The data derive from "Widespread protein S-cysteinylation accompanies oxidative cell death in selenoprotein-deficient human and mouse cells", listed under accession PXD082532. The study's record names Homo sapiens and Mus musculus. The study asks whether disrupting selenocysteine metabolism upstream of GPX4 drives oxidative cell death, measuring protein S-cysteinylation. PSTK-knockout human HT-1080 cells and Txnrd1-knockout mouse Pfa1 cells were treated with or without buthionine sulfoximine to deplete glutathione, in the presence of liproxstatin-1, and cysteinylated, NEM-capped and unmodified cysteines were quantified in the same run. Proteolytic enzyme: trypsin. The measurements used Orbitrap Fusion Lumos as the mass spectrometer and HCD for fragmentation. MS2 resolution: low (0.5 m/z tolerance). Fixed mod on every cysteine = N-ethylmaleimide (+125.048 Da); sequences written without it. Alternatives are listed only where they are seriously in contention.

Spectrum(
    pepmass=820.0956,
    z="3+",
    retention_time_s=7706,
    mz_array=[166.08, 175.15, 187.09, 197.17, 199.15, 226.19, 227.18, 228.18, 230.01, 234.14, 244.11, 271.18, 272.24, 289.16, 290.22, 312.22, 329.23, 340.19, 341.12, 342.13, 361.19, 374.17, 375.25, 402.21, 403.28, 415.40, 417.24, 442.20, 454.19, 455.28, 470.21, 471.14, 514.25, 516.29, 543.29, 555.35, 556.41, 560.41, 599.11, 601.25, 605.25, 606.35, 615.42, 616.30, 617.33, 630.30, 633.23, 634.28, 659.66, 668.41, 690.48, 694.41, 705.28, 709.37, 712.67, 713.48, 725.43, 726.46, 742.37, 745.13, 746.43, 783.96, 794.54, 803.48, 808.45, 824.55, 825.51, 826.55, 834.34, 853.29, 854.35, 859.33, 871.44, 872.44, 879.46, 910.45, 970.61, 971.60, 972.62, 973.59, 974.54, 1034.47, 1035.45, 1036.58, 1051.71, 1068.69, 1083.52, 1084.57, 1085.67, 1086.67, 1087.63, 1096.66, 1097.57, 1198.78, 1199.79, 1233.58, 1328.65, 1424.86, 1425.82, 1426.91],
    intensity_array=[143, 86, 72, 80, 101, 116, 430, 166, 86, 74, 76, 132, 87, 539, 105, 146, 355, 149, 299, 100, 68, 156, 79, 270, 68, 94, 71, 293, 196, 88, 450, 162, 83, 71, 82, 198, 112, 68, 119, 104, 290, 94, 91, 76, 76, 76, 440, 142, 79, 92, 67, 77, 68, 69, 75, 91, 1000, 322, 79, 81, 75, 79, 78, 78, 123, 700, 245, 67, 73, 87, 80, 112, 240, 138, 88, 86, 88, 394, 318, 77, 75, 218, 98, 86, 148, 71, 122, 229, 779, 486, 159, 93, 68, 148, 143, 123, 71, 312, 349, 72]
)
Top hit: [+42.0106]-VM[+15.9949]IPQDEYPEINFVGLLIGPR
Probability correct: 0.80
Fragment ions: 175.15 = y1, 271.18 = b2-H2O, 272.24 = y2, 289.16 = b2, 312.22 = y3-NH3, 329.23 = y3, 374.17 = a3, 402.21 = b3, 403.28 = b3 isotope, 442.20 = y4, 543.29 = y10++, 555.35 = y5, 668.41 = y6, 725.43 = y7, 726.46 = y7 isotope, 742.37 = b6, 794.54 = y14++, 824.55 = y8, 825.51 = y8 isotope, 871.44 = b7, 872.44 = b7 isotope, 971.60 = y9, 1034.47 = b8, 1035.45 = b8 isotope, 1068.69 = y10-NH3, 1085.67 = y10 or y19++, 1198.78 = y11, 1424.86 = y13